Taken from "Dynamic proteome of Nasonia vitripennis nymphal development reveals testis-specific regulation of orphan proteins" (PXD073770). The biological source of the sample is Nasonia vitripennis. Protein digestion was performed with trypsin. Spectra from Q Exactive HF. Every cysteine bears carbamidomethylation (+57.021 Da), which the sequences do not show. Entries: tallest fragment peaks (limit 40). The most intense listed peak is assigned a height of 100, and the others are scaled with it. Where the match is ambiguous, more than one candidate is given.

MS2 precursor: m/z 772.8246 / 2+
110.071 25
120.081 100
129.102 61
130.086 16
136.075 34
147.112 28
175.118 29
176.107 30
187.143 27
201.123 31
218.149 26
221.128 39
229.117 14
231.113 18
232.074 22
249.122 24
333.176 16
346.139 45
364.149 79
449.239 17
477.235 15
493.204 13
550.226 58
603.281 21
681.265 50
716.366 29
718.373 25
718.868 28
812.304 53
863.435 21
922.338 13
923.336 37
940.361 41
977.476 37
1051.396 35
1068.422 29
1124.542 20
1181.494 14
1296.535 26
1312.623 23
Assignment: FTDLQQMMGCDAK (0.90)
Precursor mass error: -7.9 ppm | Backbone bonds with an ion: 11 of 12 | Residues the ladder does not order: F1-T2
Assignments:
110.071 25 ?
120.081 100 immonium F
129.102 61 y1-H2O
130.086 16 y1-NH3
136.075 34 ?
147.112 28 y1
175.118 29 ?
176.107 30 ?
187.143 27 ?
201.123 31 y2-NH3
218.149 26 y2
221.128 39 a2
229.117 14 int. DL
231.113 18 b2-H2O
232.074 22 ?
249.122 24 b2
333.176 16 y3
346.139 45 b3-H2O
364.149 79 b3
449.239 17 a4
477.235 15 b4
493.204 13 y4
550.226 58 y5
603.281 21 ?
681.265 50 y6
716.366 29 ?
718.373 25 ?
718.868 28 ?
812.304 53 y7
863.435 21 ?
922.338 13 ?
923.336 37 y8-NH3
940.361 41 y8
977.476 37 ?
1051.396 35 y9-NH3
1068.422 29 y9
1124.542 20 ?
1181.494 14 y10
1296.535 26 y11
1312.623 23 ?
Likely also present: ACSTFNFLNAENR, charge 2, m/z 772.35; its peaks: y1 175.12, b2 232.07, y5 603.28, y6 716.37, y7 863.44, y8 977.48, y9 1124.54, y11 1312.62